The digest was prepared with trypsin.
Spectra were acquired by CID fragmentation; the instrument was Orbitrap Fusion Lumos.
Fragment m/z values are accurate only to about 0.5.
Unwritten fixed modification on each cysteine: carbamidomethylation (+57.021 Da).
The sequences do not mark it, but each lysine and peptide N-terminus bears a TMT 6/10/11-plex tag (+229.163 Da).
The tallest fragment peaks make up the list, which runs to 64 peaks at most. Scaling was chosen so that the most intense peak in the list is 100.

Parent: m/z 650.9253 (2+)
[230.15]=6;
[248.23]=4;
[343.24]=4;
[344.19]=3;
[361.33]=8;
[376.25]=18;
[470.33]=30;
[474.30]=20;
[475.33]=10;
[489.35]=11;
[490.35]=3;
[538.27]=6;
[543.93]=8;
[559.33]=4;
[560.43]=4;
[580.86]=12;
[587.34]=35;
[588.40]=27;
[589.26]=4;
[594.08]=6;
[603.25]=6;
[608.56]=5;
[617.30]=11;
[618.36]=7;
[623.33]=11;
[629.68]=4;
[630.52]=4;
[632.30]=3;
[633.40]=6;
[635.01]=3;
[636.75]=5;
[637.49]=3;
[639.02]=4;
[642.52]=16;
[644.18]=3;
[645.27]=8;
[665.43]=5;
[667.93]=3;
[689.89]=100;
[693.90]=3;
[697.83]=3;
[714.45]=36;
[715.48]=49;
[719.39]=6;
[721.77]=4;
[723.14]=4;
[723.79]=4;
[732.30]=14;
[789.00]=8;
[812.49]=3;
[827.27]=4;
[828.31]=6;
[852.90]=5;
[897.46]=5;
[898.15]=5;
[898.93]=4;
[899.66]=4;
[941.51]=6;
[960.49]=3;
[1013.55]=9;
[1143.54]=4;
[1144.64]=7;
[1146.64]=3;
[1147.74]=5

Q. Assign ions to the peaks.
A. {"b1": 361.33, "y1": 376.25, "b2": 474.30, "y2": 489.35, "y2 13C": 490.35, "a3": 559.33, "b3": 587.34, "y3": 617.30, "y4": 714.45, "b5": 812.49}

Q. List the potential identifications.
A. MLIPQLK
Est. probability: 98%

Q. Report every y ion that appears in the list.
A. y1, y2, y3 and y4.

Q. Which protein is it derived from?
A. Mediator of RNA polymerase II transcription subunit 29 (Med29, Q9DB91), residues 61 to 67.